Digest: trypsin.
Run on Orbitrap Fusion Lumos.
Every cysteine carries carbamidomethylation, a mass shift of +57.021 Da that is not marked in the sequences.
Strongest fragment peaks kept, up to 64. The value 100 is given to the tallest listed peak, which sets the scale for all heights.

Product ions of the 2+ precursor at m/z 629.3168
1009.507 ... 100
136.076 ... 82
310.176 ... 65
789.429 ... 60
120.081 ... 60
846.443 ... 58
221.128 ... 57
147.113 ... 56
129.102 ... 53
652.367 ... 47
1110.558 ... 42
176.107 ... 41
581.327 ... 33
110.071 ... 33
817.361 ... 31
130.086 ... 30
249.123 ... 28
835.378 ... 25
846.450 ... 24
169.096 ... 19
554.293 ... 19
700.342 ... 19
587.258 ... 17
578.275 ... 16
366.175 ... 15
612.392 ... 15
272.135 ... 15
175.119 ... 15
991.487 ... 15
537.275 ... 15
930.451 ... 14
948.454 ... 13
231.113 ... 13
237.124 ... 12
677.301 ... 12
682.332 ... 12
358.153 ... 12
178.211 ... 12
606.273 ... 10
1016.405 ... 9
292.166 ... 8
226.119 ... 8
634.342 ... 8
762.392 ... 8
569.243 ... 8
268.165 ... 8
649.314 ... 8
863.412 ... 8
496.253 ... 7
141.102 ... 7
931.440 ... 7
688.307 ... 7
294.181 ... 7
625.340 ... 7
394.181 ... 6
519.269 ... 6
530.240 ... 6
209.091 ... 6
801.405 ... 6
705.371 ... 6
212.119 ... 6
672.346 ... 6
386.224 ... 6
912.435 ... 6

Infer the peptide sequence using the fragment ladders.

The 2+ precursor ion, m/z 629.3168, has neutral mass 1256.619 Da.

The y ladder begins at 19.018 (water plus a proton) and is read from the C-terminus:
y1 147.113: +128.095 = K
y2 310.176: +163.063 = Y
y(n) 581.327: +271.151 = residues not identified by this step
y(n) 652.367: +71.040 = A
y(n) 789.429: +137.062 = H
y(n) 846.450: +57.021 = G
y(n) 1009.507: +163.057 = Y
y(n) 1110.558: +101.051 = T
Delta (MH+ - last y): 147.07 = F

b ions: N-terminus first, starting mass one proton (1.007):
b2 249.123: +248.116 = a gap, perhaps F + T
b(n) 606.273: +357.150 = residues not identified by this step
b(n) 677.301: +71.028 = A
b(n) 835.378: +158.077 = a gap, perhaps A + S, or G + T
b(n) 948.454: +113.076 = L/I
Last b ion to MH+ minus water: 291.16 = a gap, perhaps K + Y

Reading, N- to C-terminus: FTYGHA{158.077}LYK (unresolved stretches are given as masses). L = Leu or Ile.

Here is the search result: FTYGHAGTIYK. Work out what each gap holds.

- GT: calculated 158.069, observed 158.077
Peptide mass: 1256.619 Da (calculated).

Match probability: 0.99
Ions assigned: 1009.51 [y9], 136.08 [immonium Y], 310.18 [y2], 789.43 [y7], 120.08 [immonium F], 221.13 [a2], 147.11 [y1], 129.10 [y1-H2O], 652.37 [y6], 1110.56 [y10], 581.33 [y5], 110.07 [immonium H], 817.36 [b8-H2O], 130.09 [y1-NH3], 249.12 [b2], 835.38 [b8], 846.45 [y8], 578.28 [a5], 991.49 [y9-H2O], 930.45 [b9-H2O], 948.45 [b9], 231.11 [b2-H2O], 677.30 [b6], 358.15 [YGH internal], 606.27 [b5], 292.17 [y2-H2O], 649.31 [a6], 496.25 [y9-H2O++], 394.18 [b3-H2O]